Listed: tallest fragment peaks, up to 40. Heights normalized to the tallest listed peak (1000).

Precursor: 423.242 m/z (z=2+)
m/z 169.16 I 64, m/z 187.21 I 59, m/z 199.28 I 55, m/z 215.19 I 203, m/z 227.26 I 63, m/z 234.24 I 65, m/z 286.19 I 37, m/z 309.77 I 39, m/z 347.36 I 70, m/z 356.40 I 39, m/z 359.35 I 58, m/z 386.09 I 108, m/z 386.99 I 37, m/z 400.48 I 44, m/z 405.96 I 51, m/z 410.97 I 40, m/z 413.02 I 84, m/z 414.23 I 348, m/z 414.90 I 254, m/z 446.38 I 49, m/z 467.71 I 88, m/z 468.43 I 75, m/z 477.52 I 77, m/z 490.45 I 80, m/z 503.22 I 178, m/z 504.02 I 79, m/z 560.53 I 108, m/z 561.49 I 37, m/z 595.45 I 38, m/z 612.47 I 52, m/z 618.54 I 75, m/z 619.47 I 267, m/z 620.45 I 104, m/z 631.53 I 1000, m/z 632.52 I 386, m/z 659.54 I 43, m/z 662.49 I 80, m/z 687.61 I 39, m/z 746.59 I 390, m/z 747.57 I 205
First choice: VDANVLSK (99%)
Modified residues: none; Elemental formula: C36H64N10O13; Monoisotopic mass: 844.4654 Da; Intensity explained: 59%; Bonds covered: 6 of 7; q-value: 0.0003; Neutral mass: 844.469 Da; Residues whose order the peaks leave open: S7-K8
Peak identities: 187.21 = a2 | 215.19 = b2 | 234.24 = y2 | 286.19 = b3 | 347.36 = y3 | 414.23 = p-18^2 | 446.38 = y4 | 560.53 = y5 | 561.49 = y5+i | 595.45 = b6-17 | 612.47 = b6 | 631.53 = y6 | 632.52 = y6+i | 746.59 = y7 | 747.57 = y7+i

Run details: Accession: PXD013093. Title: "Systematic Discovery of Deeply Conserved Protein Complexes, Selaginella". Sample organism: Selaginella moellendorffii. The sample: run type: fraction series; material: green tissue; extract: native protein extract, size exclusion chromatography; fraction: SEC fraction 20. Proteolysis: trypsin. Mass spectrometer: Orbitrap Fusion Lumos. Fragment masses are of low resolution, good to about 0.5 m/z.